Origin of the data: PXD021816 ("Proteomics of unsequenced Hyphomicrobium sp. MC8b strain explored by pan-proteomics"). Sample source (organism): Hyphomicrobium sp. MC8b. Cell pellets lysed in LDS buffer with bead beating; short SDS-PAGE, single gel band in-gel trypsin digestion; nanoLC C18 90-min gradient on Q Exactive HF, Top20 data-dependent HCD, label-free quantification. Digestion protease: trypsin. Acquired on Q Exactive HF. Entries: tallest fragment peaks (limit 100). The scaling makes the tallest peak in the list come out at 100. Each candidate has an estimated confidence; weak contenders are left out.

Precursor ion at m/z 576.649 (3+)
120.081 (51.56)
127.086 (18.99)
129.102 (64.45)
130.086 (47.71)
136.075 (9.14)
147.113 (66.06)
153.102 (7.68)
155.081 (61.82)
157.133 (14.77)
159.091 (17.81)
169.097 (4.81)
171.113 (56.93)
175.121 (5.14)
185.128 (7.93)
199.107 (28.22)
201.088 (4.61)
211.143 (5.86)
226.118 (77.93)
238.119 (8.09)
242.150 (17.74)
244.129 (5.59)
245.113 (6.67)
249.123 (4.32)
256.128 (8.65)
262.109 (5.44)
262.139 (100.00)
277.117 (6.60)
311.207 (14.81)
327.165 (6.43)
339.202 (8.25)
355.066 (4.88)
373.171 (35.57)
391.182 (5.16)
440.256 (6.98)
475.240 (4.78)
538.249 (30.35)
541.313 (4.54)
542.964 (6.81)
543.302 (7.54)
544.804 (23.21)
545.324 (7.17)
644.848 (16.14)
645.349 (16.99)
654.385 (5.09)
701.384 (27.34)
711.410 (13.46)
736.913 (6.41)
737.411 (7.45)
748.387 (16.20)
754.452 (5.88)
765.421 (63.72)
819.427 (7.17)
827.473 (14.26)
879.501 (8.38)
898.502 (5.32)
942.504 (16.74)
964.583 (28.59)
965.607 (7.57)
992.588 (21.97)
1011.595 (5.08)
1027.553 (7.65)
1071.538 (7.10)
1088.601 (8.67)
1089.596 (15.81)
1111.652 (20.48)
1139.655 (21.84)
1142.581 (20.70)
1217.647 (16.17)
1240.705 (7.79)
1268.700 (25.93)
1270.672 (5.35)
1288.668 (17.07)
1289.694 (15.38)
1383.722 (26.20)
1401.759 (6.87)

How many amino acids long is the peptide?
It has 16 residues.

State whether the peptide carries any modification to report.
No, none.

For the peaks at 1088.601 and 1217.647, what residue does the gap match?
They sit 129.046 apart, and that matches glutamate (E) (residue mass 129.043).

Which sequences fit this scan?
TPGALAELRAPIFEDK
Certainty: 0.99
Close rivals: none

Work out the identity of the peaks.
120.08 (F immonium), 127.09 (int PG-CO), 129.10 (y1-H2O), 130.09 (y1-NH3), 147.11 (y1), 155.08 (int PG), 157.13 (int AL-CO), 169.10 (int AP), 171.11 (a2), 185.13 (int AL), 199.11 (b2), 201.09 (int AE), 211.14 (int PI), 226.12 (int PGA), 238.12 (b3-H2O), 242.15 (int GAL), 244.13 (y2-H2O), 245.11 (y2-NH3), 249.12 (int FE-CO), 256.13 (b3), 262.14 (y2), 277.12 (int FE), 327.17 (b4), 339.20 (int PGAL), 373.17 (y3-H2O), 391.18 (y3), 440.26 (b5), 538.25 (y4), 542.96 (y15(3+)), 543.30 (y15(3+)+i), 544.80 (y9(2+)), 644.85 (y11(2+)), 645.35 (y11(2+)+i), 701.38 (y12(2+)), 736.91 (y13(2+)), 737.41 (y13(2+)+i), 748.39 (y6), 765.42 (y14(2+)), 819.43 (y7), 1088.60 (y9), 1217.65 (y10), 1270.67 (y11-H2O), 1288.67 (y11), 1401.76 (y12)